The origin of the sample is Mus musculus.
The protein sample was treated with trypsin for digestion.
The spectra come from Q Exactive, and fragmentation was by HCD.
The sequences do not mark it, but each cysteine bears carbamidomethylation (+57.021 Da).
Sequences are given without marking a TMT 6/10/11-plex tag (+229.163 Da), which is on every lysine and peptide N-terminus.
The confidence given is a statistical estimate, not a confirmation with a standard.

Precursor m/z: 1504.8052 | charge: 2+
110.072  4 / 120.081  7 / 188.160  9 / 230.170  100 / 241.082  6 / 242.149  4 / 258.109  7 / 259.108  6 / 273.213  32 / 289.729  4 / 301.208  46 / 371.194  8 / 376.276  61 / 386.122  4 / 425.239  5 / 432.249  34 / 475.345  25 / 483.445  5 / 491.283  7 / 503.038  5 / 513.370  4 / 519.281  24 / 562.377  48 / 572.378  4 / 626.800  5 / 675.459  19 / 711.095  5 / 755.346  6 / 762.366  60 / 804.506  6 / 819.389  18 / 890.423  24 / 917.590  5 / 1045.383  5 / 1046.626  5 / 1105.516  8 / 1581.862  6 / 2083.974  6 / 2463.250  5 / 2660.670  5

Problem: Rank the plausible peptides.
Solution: AMSQDGASQFQEVILQELELSVK
Confidence in the match: firm

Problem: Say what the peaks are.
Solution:
120.081: imm(F)
230.170: whole tag
242.149: int(LQ)
258.109: int(QE)
273.213: a_1
301.208: b_1
371.194: int(LQE)
376.276: y_1
432.249: b_2
475.345: y_2
491.283: a_3
519.281: b_3
562.377: y_3
675.459: y_4
762.366: b_5
804.506: y_5
819.389: b_6
890.423: b_7
917.590: y_6
1046.626: y_7
1105.516: b_9

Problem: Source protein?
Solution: UTP--glucose-1-phosphate uridylyltransferase (Ugp2, Q91ZJ5), residues 11 to 33.

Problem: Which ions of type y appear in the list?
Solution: y1, y2, y3, y4, y5, y6 and y7.

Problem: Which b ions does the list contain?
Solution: b1, b2, b3, b5, b6, b7 and b9.

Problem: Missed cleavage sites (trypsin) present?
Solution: Count: 0.